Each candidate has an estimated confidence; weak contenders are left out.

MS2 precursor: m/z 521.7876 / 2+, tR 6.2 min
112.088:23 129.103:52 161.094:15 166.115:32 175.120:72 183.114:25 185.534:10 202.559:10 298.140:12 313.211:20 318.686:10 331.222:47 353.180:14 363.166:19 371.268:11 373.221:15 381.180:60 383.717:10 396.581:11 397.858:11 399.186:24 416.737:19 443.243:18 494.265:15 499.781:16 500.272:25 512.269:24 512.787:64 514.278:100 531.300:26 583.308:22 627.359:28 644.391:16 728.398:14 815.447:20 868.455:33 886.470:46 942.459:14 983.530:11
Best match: [Glu->pyro-Glu]-EVSTIAERR, probability 0.75; or other, probability 0.25
Fragment assignments: 514.278 -> y4-NH3, 175.120 -> y1, 512.787 -> precursor-H2O^2+, 381.180 -> b4-H2O, 331.222 -> y2, 868.455 -> b8, 627.359 -> y5-NH3, 531.300 -> y4, 183.114 -> a2, 512.269 -> b5, 399.186 -> b4, 112.088 -> imm. R-NH3, 583.308 -> b6, 815.447 -> y7-NH3, 313.211 -> y2-H2O, 416.737 -> y7^2+, 443.243 -> y3-NH3, 644.391 -> y5, 373.221 -> y6^2+, 494.265 -> b5-H2O, 728.398 -> y6-NH3, 298.140 -> b3

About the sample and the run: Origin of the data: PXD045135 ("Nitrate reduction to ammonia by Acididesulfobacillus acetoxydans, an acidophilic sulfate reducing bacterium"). Sampled organism(s): Acididesulfobacillus acetoxydans. The sample: strain: DSM 29876; material: cells; medium: anoxic basal medium with glycerol and yeast extract; time: mid-exponential phase; treatment: sulfate as electron acceptor (20 mM sulfate). The proteins had been digested by trypsin. Instrument used: Orbitrap Exploris 480. Fragmentation used: HCD.